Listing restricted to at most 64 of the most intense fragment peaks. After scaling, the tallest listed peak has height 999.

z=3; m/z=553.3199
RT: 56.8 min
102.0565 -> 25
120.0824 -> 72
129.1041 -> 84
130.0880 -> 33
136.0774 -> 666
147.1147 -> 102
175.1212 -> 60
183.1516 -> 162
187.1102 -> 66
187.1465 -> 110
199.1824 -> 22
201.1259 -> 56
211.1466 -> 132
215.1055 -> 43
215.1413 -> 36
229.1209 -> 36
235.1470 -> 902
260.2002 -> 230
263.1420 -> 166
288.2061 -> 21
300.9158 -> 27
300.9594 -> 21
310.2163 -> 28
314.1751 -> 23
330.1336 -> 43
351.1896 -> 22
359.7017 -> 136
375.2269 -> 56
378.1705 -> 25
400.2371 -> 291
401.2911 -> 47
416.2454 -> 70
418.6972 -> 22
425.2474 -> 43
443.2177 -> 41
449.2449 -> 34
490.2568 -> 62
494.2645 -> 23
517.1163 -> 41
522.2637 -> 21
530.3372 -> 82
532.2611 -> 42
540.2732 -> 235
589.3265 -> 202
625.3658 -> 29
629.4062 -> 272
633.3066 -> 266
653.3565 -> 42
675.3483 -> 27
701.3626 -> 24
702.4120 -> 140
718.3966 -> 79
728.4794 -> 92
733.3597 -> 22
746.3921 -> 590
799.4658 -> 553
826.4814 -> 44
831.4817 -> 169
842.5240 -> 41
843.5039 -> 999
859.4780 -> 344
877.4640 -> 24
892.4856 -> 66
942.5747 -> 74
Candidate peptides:
1. AFREELLPLVDDIK 0.99
Share of listed intensity explained: 44%
Bond coverage: 9 of 13
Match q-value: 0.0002
Protein match: Glutamyl aminopeptidase (pepA, A0AB35G036)
Location: 28-41
Taxon: Leuconostoc gelidum
Precursor neutral mass: 1656.938 Da
Order taken from the database: A1-E5
Annotation: 147.1147 y1; 260.2002 y2; 375.2269 y3; 490.2568 y4; 589.3265 y5; 702.4120 y6; 799.4658 y7; 400.2371 y7 2+; 633.3066 b5; 746.3921 b6; 859.4780 b7; 129.1041 y1-H2O; 130.0880 y1-NH3; 718.3966 a6; 831.4817 a7; 310.2163 PLV internal; 330.1336 VDD internal; 425.2474 PLVD internal; 443.2177 LVDD internal; 540.2732 PLVDD internal; 653.3565 PLVDDI internal; 102.0565 immonium E; 120.0824 immonium F
Likely co-fragmented peptide: YVNVVELLR (2+), giving 175.1212 y1; 263.1420 b2; 288.2061 y2; 401.2911 y3; 530.3372 y4; 629.4062 y5; 728.4794 y6; 842.5240 y7

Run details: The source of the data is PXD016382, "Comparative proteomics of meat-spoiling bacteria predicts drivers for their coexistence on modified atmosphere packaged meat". Experimental condition: material: bacterial cells; medium: meat simulation medium; time: exponential growth phase. Protein cleavage by trypsin. The instrument in this experiment was Q Exactive HF-X; ions were fragmented by HCD.